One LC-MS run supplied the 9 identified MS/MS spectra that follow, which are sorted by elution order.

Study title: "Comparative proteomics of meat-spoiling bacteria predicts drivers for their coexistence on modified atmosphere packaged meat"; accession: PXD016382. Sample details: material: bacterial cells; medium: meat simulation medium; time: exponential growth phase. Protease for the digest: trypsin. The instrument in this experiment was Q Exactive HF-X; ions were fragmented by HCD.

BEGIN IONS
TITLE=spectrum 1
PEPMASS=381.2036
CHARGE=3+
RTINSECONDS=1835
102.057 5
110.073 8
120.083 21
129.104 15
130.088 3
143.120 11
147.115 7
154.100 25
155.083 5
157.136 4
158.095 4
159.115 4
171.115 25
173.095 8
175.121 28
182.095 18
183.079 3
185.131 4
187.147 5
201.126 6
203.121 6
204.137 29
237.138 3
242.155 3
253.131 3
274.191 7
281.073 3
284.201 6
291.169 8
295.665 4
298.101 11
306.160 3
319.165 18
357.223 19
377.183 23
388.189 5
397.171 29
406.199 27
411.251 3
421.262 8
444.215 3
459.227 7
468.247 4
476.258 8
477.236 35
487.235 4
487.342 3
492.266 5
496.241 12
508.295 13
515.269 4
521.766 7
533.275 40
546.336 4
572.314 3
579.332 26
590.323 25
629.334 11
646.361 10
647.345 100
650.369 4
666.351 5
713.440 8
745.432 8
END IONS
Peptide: VC(cam)HVIGVSDR
Match confidence: 99%
Cleavages seen: 7 of 9
Matched peaks: immonium H at 110.07; y1-NH3+ at 158.10; y1+ at 175.12; y3+ at 377.18; b3+ at 397.17; y4-NH3+ at 459.23; a4+ at 468.25; y4+ at 476.26; b4+ at 496.24; y5-H2O+ at 515.27; y9++ at 521.77; y5+ at 533.28; y6-NH3+ at 629.33; y6+ at 646.36; b6+ at 666.35; y7+ at 745.43

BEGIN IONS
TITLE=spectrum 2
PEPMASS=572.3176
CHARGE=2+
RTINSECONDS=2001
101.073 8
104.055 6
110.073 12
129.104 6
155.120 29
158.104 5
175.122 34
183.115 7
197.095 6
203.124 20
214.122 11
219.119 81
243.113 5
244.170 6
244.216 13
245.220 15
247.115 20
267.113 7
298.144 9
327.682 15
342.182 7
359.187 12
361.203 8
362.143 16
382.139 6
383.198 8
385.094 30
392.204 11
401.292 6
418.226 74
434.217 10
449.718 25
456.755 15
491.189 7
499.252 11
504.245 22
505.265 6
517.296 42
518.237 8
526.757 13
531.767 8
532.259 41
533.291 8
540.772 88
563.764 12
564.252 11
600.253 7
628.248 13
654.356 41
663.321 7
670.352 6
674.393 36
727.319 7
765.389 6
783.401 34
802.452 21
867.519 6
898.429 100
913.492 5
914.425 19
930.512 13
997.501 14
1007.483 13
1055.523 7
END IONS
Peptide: VNQQGSELIR
Match confidence: 90%
Cleavages seen: 5 of 9
Matched peaks: immonium Q at 101.07; y1+ at 175.12; b2-NH3+ at 197.10; b2+ at 214.12; b3+ at 342.18; y3+ at 401.29; y8-H2O++ at 456.76; y6+ at 674.39; y7+ at 802.45; y8-NH3+ at 913.49; y8+ at 930.51
Probably mixed in: M(ox)VDEHVGWR, charge 2, m/z 572.77; its peaks: b2+ at 247.12; y2+ at 361.20; b3+ at 362.14; y3+ at 418.23; b4+ at 491.19; y4+ at 517.30; b5+ at 628.25; y5+ at 654.36; b6+ at 727.32; y6+ at 783.40; y7+ at 898.43; y8+ at 997.50

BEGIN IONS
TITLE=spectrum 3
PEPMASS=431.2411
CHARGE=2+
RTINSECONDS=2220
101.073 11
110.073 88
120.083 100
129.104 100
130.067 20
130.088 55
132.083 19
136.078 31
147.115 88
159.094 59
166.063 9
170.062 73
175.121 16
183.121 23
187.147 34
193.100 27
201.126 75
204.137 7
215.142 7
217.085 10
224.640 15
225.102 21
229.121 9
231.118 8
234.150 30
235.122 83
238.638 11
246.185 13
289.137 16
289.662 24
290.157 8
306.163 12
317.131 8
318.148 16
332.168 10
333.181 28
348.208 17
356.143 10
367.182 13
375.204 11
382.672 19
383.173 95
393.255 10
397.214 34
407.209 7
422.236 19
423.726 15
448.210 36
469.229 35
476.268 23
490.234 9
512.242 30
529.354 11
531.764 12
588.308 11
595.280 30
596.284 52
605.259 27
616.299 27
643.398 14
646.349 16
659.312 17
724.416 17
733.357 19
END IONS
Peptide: HSMIFVK
Match confidence: 99%
Cleavages seen: 6 of 6
Matched peaks: immonium H at 110.07; immonium F at 120.08; y1-H2O+ at 129.10; y1-NH3+ at 130.09; y1+ at 147.12; b2+ at 225.10; y2+ at 246.19; int(SMI) at 332.17; b3+ at 356.14; y3+ at 393.26; precursor-H2O++ at 422.24; b4+ at 469.23; a5+ at 588.31; b5+ at 616.30; y6+ at 724.42
Probably mixed in: DLTDIKDDAER, charge 3, m/z 430.88; its peaks: y1+ at 175.12; b2+ at 229.12; y3+ at 375.20; y4+ at 490.23; y5+ at 605.26; y6+ at 733.36

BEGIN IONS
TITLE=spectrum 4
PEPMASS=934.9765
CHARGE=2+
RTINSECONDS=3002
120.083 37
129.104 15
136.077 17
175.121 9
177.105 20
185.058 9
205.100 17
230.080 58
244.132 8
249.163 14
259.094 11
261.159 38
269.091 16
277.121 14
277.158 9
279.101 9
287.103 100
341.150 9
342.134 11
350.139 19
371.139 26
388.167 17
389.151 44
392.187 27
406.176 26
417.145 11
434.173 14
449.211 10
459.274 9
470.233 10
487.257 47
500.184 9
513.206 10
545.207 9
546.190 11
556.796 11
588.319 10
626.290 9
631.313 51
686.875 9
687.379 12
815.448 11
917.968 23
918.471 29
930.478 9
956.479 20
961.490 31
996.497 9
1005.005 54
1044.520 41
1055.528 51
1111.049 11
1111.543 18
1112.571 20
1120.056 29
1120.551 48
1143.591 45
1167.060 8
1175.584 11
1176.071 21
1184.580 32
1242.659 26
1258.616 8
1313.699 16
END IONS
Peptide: LYDYAVVNDEVENAVR
Match confidence: 90%
Cleavages seen: 6 of 15
Matched peaks: immonium Y at 136.08; y1+ at 175.12; a2+ at 249.16; b2+ at 277.16; b3+ at 392.19; y4+ at 459.27; y5+ at 588.32; b5+ at 626.29
Probably mixed in: DNGFEETSSGNYQFIRPLDGSPENK, charge 3, m/z 934.44; its peaks: b2+ at 230.08; y2+ at 261.16; b3+ at 287.10; b4+ at 434.17; y4+ at 487.26; y6+ at 631.31; y9+ at 956.48

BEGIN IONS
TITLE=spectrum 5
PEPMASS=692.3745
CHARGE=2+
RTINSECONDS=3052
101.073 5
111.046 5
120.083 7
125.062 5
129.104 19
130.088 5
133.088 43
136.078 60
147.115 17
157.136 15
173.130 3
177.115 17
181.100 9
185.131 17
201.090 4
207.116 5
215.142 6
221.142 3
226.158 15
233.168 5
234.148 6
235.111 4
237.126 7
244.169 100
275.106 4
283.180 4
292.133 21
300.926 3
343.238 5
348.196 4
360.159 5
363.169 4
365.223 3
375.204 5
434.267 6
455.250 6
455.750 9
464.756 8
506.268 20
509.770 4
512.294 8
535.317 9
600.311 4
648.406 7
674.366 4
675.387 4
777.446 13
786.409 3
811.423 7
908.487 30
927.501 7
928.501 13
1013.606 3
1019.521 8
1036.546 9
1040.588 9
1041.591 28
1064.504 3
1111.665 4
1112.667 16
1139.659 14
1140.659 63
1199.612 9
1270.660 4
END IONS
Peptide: LAYQMELTSLSK
Match confidence: 99%
Cleavages seen: 10 of 11
Matched peaks: immonium Q at 101.07; y1-H2O+ at 129.10; y1-NH3+ at 130.09; immonium Y at 136.08; y1+ at 147.12; a2+ at 157.14; b2+ at 185.13; y2+ at 234.15; b3+ at 348.20; int(AYQ) at 363.17; y4+ at 434.27; y9-H2O++ at 509.77; y5+ at 535.32; y10++ at 600.31; y6+ at 648.41; y7+ at 777.45; y8+ at 908.49; y9-NH3+ at 1019.52; y9+ at 1036.55; y10+ at 1199.61; y11+ at 1270.66

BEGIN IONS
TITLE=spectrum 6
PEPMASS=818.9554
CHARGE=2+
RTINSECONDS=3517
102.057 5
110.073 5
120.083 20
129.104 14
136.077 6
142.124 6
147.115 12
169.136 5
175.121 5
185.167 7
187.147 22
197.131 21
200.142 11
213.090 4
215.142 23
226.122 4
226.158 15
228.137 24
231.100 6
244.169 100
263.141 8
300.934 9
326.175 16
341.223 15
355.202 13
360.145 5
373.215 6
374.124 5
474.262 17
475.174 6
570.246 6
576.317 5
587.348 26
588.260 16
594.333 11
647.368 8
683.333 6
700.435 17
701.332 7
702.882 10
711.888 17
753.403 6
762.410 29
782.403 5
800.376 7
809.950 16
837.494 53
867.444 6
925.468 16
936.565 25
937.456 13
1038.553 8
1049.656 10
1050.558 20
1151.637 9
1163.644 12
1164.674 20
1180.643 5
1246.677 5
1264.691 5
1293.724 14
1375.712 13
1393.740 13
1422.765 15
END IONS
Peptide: LTEEDLVHILTEPK
Match confidence: 99%
Cleavages seen: 13 of 13
Matched peaks: immonium E at 102.06; immonium H at 110.07; y1-H2O+ at 129.10; y1+ at 147.12; a2+ at 187.15; b2-H2O+ at 197.13; int(TE-H2O) at 213.09; b2+ at 215.14; y2-H2O+ at 226.16; int(TE) at 231.10; y2+ at 244.17; b3-H2O+ at 326.18; y3-H2O+ at 355.20; int(TEE) at 360.15; y3+ at 373.22; int(EED) at 374.12; y4+ at 474.26; int(TEED) at 475.17; b5-H2O+ at 570.25; y5+ at 587.35; b5+ at 588.26; y11++ at 647.37; b6-H2O+ at 683.33; y6+ at 700.44; y12-H2O++ at 702.88; y12++ at 711.89; y13-H2O++ at 753.40; y13++ at 762.41; b7-H2O+ at 782.40; precursor-H2O++ at 809.95; y7+ at 837.49; y8+ at 936.57; y9+ at 1049.66; b9+ at 1050.56; b10+ at 1163.64; y10+ at 1164.67; b11-H2O+ at 1246.68; b11+ at 1264.69; y11+ at 1293.72; b12+ at 1393.74; y12+ at 1422.77

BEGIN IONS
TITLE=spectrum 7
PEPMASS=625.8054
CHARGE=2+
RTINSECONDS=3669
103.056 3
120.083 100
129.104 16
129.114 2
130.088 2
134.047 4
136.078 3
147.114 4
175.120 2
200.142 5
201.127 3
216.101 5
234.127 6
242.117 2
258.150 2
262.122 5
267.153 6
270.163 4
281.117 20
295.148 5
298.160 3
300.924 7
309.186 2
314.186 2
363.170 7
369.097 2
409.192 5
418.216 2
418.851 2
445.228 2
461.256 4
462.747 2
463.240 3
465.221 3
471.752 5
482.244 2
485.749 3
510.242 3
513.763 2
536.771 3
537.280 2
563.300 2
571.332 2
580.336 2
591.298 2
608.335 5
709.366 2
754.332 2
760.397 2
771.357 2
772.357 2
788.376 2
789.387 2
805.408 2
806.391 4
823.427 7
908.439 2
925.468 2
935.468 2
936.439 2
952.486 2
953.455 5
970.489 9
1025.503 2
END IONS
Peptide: AKNFFTNFFD
Match confidence: 99%
Cleavages seen: 6 of 9
Matched peaks: immonium F at 120.08; y1+ at 134.05; b2+ at 200.14; int(TN) at 216.10; int(NF-CO) at 234.13; int(NF) at 262.12; int(FF-CO) at 267.15; y2+ at 281.12; int(FF) at 295.15; b3+ at 314.19; int(FTN) at 363.17; int(NFF) at 409.19; b4+ at 461.26; b8++ at 485.75; int(NFFT) at 510.24; b5-NH3+ at 591.30; b7-H2O+ at 805.41; b7-NH3+ at 806.39; b7+ at 823.43; b8-H2O+ at 952.49; b8-NH3+ at 953.46; b8+ at 970.49

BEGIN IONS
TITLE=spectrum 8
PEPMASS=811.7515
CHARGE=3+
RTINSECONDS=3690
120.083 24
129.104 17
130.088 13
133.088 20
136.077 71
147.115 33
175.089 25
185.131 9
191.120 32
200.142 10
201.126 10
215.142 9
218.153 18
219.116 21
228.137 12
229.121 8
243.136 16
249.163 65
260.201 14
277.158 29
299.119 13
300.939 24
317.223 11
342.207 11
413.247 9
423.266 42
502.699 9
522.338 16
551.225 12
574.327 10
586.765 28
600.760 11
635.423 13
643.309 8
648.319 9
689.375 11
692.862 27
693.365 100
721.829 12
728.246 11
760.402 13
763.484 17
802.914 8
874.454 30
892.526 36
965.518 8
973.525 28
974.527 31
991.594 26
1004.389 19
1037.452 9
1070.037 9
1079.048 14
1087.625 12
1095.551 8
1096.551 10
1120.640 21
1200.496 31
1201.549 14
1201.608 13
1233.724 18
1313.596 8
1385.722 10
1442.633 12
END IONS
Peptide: YLEC(cam)GEHDPVLEVEQLVYLK
Match confidence: 99%
Cleavages seen: 13 of 19
Matched peaks: y1-H2O+ at 129.10; y1-NH3+ at 130.09; immonium Y at 136.08; y1+ at 147.12; int(EV-CO) at 201.13; int(LE-CO) at 215.14; int(EV) at 229.12; int(LE) at 243.14; a2+ at 249.16; y2+ at 260.20; b2+ at 277.16; int(VLE) at 342.21; y3+ at 423.27; b8++ at 502.70; y4+ at 522.34; b9++ at 551.23; b10++ at 600.76; y5+ at 635.42; b12++ at 721.83; y6+ at 763.48; y7+ at 892.53; y8+ at 991.59; b8+ at 1004.39; y18-H2O++ at 1070.04; y18++ at 1079.05; y9+ at 1120.64; y10+ at 1233.72; b11+ at 1313.60; b12+ at 1442.63

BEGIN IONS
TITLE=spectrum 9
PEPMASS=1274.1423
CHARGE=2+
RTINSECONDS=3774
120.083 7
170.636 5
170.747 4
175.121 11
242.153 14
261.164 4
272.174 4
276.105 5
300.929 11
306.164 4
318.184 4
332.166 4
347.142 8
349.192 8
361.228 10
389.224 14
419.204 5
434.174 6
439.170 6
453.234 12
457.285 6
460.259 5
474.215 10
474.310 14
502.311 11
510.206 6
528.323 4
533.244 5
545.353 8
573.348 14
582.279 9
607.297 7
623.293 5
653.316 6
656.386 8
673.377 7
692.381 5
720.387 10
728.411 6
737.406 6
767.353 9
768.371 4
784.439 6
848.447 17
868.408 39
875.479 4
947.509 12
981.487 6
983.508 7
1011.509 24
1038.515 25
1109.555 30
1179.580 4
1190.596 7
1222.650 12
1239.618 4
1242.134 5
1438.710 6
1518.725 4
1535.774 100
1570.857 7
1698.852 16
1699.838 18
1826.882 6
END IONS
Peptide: AGLFLAM(ox)QYPSEIAGITNAEFMR as its M+1 isotope
Match confidence: 90%
Cleavages seen: 19 of 22
Matched peaks: immonium F at 120.08; y1+ at 175.12; b3+ at 242.15; int(LF) at 261.16; int(M(ox)Q) at 276.11; y2+ at 306.16; int(GLF) at 318.18; int(LAM(ox)) at 332.17; int(AM(ox)Q) at 347.14; a4+ at 361.23; b4+ at 389.22; int(M(ox)QY) at 439.17; y3+ at 453.23; a5+ at 474.31; b5+ at 502.31; int(AM(ox)QY) at 510.21; a6+ at 545.35; b6+ at 573.35; y4+ at 582.28; y5+ at 653.32; b7-CH4SO+ at 656.39; b7+ at 720.39; y6+ at 767.35; b8+ at 848.45; y7+ at 868.41; b9-CH4SO+ at 947.51; y8+ at 981.49; a9+ at 983.51; b9+ at 1011.51; y9+ at 1038.52; y10+ at 1109.56; y11+ at 1222.65; y13+ at 1438.71; y14-NH3+ at 1518.73; y14+ at 1535.77; y15+ at 1698.85; y16+ at 1826.88